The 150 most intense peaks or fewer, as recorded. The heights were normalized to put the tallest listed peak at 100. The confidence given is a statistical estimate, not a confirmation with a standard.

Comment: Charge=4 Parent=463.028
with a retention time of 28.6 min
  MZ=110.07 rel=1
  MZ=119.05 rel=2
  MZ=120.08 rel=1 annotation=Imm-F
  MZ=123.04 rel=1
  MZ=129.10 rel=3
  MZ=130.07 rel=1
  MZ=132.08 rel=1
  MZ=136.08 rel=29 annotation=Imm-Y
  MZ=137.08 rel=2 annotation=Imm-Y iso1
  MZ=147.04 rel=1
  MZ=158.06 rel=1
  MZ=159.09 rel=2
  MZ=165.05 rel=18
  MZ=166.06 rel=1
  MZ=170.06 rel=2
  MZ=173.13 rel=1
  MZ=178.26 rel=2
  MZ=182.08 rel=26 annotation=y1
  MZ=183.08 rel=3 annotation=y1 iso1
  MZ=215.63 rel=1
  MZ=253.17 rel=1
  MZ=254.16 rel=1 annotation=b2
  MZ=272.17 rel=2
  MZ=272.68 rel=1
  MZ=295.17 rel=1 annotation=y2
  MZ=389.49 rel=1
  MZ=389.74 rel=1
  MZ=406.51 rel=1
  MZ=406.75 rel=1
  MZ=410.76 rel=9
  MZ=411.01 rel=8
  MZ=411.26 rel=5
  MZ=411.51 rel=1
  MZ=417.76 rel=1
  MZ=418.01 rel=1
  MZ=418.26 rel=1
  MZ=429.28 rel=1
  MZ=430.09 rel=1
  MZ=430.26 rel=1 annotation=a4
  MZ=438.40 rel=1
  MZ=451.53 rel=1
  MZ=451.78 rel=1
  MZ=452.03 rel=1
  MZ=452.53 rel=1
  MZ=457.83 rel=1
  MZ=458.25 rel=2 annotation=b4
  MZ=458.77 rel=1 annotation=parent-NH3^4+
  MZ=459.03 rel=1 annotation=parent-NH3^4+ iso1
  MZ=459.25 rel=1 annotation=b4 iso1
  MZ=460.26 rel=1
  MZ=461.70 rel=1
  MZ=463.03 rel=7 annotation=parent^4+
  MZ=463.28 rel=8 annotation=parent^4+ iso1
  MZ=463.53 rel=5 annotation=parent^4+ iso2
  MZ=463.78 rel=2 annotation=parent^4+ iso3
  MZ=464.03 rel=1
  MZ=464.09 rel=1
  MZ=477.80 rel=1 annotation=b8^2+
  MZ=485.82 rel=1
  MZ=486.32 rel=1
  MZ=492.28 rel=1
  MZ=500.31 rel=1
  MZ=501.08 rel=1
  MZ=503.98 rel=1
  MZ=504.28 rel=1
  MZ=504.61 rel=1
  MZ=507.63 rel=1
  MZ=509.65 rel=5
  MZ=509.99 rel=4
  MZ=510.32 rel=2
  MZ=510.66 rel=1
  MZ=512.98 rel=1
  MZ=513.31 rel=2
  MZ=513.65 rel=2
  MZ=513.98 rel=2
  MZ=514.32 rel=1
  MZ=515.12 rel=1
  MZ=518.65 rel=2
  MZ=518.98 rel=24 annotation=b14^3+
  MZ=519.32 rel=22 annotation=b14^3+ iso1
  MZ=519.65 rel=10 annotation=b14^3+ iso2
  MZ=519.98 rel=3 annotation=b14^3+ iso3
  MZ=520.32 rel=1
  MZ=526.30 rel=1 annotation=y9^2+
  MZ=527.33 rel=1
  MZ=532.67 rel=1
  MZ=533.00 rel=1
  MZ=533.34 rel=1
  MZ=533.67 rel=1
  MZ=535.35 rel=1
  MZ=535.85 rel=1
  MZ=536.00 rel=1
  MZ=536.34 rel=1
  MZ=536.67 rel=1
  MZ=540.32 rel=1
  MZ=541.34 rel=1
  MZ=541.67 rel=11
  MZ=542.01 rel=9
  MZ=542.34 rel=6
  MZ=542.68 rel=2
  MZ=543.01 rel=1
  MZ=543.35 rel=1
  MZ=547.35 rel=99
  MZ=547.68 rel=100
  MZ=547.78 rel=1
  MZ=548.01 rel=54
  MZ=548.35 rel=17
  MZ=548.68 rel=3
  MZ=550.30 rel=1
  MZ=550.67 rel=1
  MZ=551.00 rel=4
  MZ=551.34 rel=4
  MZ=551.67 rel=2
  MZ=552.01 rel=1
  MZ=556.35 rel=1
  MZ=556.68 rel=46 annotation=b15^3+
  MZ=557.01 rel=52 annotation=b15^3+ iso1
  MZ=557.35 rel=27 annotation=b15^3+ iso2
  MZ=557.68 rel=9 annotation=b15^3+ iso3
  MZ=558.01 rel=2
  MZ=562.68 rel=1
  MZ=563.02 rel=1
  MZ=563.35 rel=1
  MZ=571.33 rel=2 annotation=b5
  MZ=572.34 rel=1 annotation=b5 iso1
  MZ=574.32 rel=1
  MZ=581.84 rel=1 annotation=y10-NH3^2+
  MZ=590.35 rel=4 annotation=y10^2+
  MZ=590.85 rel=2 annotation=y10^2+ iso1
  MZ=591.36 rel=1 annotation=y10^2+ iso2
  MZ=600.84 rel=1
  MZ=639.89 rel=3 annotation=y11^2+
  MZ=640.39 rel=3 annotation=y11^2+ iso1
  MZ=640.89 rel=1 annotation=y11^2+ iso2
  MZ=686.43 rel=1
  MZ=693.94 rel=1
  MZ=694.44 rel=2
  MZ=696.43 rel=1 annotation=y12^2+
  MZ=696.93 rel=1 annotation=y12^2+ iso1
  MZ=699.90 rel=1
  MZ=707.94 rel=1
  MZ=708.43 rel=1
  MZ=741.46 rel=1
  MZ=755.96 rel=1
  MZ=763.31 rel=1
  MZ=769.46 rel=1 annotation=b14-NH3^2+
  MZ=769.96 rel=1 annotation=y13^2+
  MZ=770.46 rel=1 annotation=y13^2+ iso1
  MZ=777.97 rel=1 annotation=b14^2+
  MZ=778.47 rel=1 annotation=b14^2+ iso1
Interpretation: PRGFLVKRTKRTGGLY [probable, 90%]
Matched intensity: 41% | Cleavages seen: 9 of 15 | Protein match: Insulinoma-associated protein 2 (INSM2, Q96T92)

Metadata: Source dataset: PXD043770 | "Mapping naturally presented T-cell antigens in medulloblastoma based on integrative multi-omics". Source species: Homo sapiens. Experimental condition: material: brain tumor tissue; clinical group: medulloblastoma; extract: HLA class II immunoprecipitation (Tü39 and L243). Keep in mind that nobody digested this sample with a protease before measuring it. Instrument and fragmentation method: Orbitrap Fusion Lumos, HCD.